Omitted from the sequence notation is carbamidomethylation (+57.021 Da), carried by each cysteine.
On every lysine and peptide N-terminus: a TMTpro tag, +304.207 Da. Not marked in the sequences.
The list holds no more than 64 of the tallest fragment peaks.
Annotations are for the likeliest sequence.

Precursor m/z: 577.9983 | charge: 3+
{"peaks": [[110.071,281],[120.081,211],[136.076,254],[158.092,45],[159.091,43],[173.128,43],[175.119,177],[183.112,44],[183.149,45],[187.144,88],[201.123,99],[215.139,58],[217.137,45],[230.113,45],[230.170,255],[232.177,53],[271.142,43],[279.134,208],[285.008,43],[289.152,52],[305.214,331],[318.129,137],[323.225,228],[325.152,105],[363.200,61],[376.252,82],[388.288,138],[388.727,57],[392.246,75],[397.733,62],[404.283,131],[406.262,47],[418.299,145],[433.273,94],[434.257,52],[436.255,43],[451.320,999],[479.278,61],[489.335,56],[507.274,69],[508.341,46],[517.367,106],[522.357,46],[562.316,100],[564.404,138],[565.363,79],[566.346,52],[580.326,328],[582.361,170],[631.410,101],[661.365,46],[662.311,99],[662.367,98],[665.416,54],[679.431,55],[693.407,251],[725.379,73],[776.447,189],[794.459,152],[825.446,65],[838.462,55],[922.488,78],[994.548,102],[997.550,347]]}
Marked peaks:
ion	m/z
whole tag	305.21
b1	392.25
y1	451.32
b2	479.28
b3-H2O	562.32
b3	580.33
y2	582.36
y9-NH3 2+	662.37
a4	665.42
b4	693.41
b5-H2O	776.45
b5	794.46
y4	825.45
Putative peptide: SSTITIDQMK (prob. 99%)
PTMs: only the fixed ones; Formula: C62[13C]14H132N14[15N]4O24S; Precursor error: -0.2 ppm; Share of listed intensity explained: 36%; Bonds covered: 8 of 9; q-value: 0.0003; Source protein: Programmed cell death protein 4 (Pdcd4, Q61823); Taxon: Mus musculus; Stretches of unproven order: D7-Q8

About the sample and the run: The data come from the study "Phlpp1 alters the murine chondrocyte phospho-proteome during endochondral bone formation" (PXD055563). The biological source of the sample is Mus musculus. The sample: material: chondrocytes; extract: total protein (unenriched); fraction: 07. The peptides come from proteins digested with trypsin. Instrument used: Orbitrap Fusion Lumos.